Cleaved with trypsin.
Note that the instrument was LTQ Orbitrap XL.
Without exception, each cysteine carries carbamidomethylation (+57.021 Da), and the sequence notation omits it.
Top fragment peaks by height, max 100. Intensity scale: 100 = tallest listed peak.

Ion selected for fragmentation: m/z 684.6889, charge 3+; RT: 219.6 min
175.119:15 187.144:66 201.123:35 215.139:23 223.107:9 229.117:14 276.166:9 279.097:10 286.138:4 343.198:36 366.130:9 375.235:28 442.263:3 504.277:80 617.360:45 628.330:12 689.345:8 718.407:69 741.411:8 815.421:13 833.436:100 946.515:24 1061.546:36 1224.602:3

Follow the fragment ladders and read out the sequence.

For the precursor at m/z 684.6889 in charge state 3+, the neutral mass is 2051.045 Da.

y-ion series, C-terminus onward, starting at 19.018 (water plus a proton):
y1 175.119: +156.101 = R
y2 276.166: +101.047 = T
y3 375.235: +99.069 = V
y4 504.277: +129.042 = E
y5 617.360: +113.083 = L/I
y6 718.407: +101.047 = T
y7 833.436: +115.029 = D
y8 946.515: +113.079 = L/I
y9 1061.546: +115.031 = D
y10 1224.602: +163.056 = Y
Step from the last y ion to MH+: 827.45 = a gap, left open

b ions read from the N-terminal end; the starting point is a proton (1.007):
b2 215.139: +214.132 = a gap (could be L/I + T, in either order)
b3 343.198: +128.059 = Q
b4 442.263: +99.065 = V
b ion 628.330: +186.067 = a gap (could be W, or A + D, or E + G, in either order)
b ion 741.411: +113.081 = L/I

Given the precursor mass, the b ion at 741.411 and the y ion at 1224.602 break bonds that are 87.05 apart: S

These singly charged ions give only part of the sequence: [214.132]QV[186.067]LSYDLDTLEVTR. I and L are not distinguished.

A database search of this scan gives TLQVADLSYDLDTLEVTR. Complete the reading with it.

TL accounts for the 214.132 gap (calc. 214.132).
AD accounts for the 186.067 gap (calc. 186.064).
Its calculated mass is 2051.042 Da, and the precursor gives 2051.045.

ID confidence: 99%
Marked peaks: y1 +R (175.119) | y2 +T (276.166) | y3 +V (375.235) | y4 +E (504.277) | y5 +L (617.360) | y6 +T (718.407) | y7 +D (833.436) | y8 +L (946.515) | y9 +D (1061.546) | y10 +Y (1224.602) | b2 +TL (215.139) | b3 +Q (343.198) | b4 +V (442.263) | b6 +AD (628.330) | b7 +L (741.411) | y7-H2O (815.421) | a2 (187.144) | int(LS) (201.123) | int(DL) (229.117) | int(YD) (279.097) | int(VAD) (286.138) | int(SYD) (366.130)